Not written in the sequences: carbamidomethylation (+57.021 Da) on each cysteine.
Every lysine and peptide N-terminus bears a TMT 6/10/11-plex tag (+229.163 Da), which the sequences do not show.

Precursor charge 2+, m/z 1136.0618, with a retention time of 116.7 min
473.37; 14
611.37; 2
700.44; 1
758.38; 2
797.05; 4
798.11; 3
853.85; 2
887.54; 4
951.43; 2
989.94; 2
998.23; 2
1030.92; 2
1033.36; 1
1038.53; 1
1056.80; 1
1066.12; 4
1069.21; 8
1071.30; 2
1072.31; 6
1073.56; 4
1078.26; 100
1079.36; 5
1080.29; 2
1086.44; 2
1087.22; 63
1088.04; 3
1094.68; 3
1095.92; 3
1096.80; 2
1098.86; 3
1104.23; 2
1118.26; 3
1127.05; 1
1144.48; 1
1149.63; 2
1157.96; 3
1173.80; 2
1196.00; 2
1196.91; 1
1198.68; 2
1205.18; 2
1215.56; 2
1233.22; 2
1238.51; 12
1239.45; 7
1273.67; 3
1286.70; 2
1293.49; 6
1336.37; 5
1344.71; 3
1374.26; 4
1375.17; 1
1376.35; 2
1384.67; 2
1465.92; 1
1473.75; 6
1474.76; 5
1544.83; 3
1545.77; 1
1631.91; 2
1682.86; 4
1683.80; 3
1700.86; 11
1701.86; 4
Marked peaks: y9 (1198.68); y11 (1384.67); b7 (887.54); b9 (1073.56); b11 (1273.67); b12 (1344.71); b13 (1473.75); b14 (1544.83); y5-H3PO4 (700.44); y11-H3PO4 (1286.70); b16-H3PO4 (1700.86); y2 or a3 (473.37); p-H3PO4^2 (1087.22); b13 iso1 (1474.76); b14 iso1 (1545.77); b16-H3PO4 iso1 (1701.86)
ID: ASLGSLEGEAEAEASS(ph)PK (prob. 95%)
Modified residues: phosphorylation on S16 | Theoretical neutral mass: 2270.1085 Da | Intensity explained: 35% | Bond coverage: 6 of 17 | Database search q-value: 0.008 | Protein match: Neuroblast differentiation-associated protein AHNAK (AHNAK, Q09666) | Protein positions: 5748-5765 | Precursor neutral mass: 2270.109 Da | Order taken from the database: A1-E7, G8-E9, A10-E11, S15-K18

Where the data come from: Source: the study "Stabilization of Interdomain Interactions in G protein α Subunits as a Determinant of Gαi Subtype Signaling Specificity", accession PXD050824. Organism: Homo sapiens. The proteins had been digested by trypsin. Note that the data were acquired on Orbitrap Fusion with CID fragmentation. Fragments were measured at unit resolution, so match them within 0.5 m/z.